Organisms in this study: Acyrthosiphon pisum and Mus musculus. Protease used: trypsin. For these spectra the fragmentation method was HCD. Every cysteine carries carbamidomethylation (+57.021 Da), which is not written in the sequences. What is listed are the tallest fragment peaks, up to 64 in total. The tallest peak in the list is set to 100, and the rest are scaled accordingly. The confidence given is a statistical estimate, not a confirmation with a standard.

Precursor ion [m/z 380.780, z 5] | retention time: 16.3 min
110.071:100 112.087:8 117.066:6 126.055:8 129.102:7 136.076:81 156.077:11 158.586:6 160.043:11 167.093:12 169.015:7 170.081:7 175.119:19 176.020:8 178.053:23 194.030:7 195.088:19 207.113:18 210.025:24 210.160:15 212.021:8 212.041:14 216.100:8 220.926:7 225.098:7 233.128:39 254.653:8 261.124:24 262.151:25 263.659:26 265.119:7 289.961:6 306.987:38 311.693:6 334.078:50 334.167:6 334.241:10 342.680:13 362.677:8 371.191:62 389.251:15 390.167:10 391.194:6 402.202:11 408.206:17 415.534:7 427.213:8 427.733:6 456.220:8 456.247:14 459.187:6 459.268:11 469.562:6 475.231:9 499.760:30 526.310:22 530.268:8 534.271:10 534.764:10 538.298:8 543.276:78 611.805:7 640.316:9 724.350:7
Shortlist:
1) PYESGSGHSSGLGHRESR	0.99
Modified residues: none; Molecular formula: C77H118N28O29; Calculated mass: 1898.8619 Da; Bonds covered: 15 of 17; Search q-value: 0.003; Protein: Hornerin (HRNR, Q86YZ3); Taxon: Homo sapiens; Precursor neutral mass: 1898.864 Da; Order not shown by the fragments: P1-Y2, H14-R15
Peak annotations: 175.119 is y(1) | 262.151 is y(2) | 391.194 is y(3) | 342.680 is y(5) 2+ | 371.191 is y(6) 2+ | 427.733 is y(7) 2+ | 456.247 is y(8) 2+ | 499.760 is y(9) 2+ | 543.276 is y(10) 2+ | 611.805 is y(11) 2+ | 408.206 is y(11) 3+ | 640.316 is y(12) 2+ | 427.213 is y(12) 3+ | 456.220 is y(13) 3+ | 475.231 is y(14) 3+ | 261.124 is b(2) | 390.167 is b(3) | 530.268 is y(4)-NH3 | 334.167 is y(5)-NH3 2+ | 724.350 is y(6)-NH3 | 362.677 is y(6)-NH3 2+ | 534.271 is y(10)-H2O 2+ | 534.764 is y(10)-NH3 2+ | 459.187 is b(4)-H2O | 233.128 is a(2) | 167.093 is int GH-CO | 195.088 is int GH | 225.098 is int HS | 110.071 is immonium H | 112.087 is immonium R-NH3 | 136.076 is immonium Y